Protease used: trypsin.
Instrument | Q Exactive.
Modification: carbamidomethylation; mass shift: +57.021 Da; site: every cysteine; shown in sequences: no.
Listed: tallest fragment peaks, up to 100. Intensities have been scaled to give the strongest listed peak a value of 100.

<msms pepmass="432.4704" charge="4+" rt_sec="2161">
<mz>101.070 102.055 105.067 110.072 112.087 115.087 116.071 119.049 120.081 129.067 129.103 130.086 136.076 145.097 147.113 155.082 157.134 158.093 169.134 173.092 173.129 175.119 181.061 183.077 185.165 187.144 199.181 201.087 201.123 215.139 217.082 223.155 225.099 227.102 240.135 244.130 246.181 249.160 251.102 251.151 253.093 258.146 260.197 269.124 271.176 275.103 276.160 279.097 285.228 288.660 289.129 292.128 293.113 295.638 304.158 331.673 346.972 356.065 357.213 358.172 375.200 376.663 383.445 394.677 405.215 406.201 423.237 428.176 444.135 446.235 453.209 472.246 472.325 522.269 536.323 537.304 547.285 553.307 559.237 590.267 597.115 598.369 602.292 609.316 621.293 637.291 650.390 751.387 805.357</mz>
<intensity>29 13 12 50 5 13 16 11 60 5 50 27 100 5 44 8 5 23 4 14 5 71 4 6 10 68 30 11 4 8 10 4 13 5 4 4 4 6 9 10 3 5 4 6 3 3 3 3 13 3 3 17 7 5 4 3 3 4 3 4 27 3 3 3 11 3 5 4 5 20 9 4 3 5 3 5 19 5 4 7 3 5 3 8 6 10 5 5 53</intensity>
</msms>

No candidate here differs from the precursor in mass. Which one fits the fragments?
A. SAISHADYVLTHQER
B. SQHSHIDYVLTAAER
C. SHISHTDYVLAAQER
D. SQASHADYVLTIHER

(B)
Matching b and y ions: 3 for A, 8 for B, 4 for C and 3 for D.

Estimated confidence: 0.99
Labelled peaks: y1 175.119, y2 304.158, y3 375.200, y4 446.235, y5 547.285, b5(2+) 289.129, b7 805.357, b7(3+) 269.124, y1-NH3 158.093, y3-NH3 358.172, b5-H2O 559.237, internal TAA 244.130, internal LTAA 357.213, internal SHID 453.209, imm(Q) 101.070, imm(E) 102.055, imm(H) 110.072, imm(R-NH3) 112.087, imm(Y) 136.076